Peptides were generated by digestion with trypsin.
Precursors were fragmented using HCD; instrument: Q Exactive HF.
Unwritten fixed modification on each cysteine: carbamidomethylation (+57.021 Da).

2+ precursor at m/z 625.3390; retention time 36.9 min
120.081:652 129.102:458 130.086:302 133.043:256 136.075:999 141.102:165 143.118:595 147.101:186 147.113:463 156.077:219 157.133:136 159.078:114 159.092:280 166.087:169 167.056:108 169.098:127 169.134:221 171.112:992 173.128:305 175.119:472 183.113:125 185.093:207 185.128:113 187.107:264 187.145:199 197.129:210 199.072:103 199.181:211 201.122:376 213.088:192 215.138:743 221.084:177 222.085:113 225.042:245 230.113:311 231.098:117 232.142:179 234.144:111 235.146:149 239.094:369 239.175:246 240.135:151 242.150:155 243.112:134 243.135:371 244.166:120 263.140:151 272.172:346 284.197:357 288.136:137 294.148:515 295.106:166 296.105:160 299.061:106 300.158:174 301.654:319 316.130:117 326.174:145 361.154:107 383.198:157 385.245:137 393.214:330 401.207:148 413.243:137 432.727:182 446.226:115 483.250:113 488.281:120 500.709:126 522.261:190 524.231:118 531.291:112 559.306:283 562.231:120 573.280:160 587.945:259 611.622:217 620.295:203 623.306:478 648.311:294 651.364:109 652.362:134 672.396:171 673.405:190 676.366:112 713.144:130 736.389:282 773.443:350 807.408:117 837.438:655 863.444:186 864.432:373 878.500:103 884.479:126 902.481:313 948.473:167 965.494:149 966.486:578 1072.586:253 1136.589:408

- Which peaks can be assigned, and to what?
  129.102 is y1-H2O, 130.086 is y1-NH3, 143.118 is a2, 147.113 is y1, 171.112 is b2, 284.197 is b3, 294.148 is y2, 385.245 is a4, 393.214 is y3, 413.243 is b4, 522.261 is y4, 531.291 is y9-H2O(2+), 559.306 is y5-CH4SO, 623.306 is y5, 672.396 is y6-CH4SO, 736.389 is y6, 773.443 is y7-CH4SO, 837.438 is y7, 902.481 is y8-CH4SO, 948.473 is y8-H2O, 966.486 is y8, 1072.586 is y10-CH4SO, 1136.589 is y10

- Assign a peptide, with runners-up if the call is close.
  IGIETLTEVM[Oxidation]K
Certainty: high, 99%
Other contenders: none

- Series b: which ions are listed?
  b2, b3 and b4.